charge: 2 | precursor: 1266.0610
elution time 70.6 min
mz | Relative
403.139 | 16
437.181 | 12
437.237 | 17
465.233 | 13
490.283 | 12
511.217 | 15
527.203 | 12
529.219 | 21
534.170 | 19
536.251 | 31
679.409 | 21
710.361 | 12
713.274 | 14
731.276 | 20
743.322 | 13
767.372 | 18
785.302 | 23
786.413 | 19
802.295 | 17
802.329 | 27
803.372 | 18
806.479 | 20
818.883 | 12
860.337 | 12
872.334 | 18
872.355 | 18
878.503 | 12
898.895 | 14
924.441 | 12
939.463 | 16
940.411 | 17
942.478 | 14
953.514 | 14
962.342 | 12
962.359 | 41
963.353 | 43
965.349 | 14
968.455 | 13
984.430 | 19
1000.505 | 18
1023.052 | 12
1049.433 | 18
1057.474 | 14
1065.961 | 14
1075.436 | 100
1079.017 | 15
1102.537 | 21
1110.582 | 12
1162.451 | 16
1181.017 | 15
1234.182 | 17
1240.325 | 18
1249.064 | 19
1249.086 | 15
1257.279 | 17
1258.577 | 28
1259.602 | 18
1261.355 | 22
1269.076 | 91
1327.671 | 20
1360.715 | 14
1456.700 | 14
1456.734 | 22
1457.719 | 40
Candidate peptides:
  (+26.02)-SGAGTEDSAC(+57.02)IPWAYYSTVDQVK: very weak
Ions assigned:
- 511.22: b(6)-H2O
- 529.22: b(6)
- 713.27: b(8)-H2O
- 731.28: b(8)
- 802.33: b(9)
- 939.46: y(8)
- 962.36: b(10)
- 1057.47: y(18)-H2O(2+)
- 1075.44: b(11)
- 1102.54: y(9)
- 1181.02: y(21)(2+)
- 1456.70: y(12)

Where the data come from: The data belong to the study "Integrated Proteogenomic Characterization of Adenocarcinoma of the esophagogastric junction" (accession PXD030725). Species sampled: Homo sapiens. Sample conditions: material: esophagogastric junction tissue. The protease here was trypsin. Instrument of acquisition: autoflex.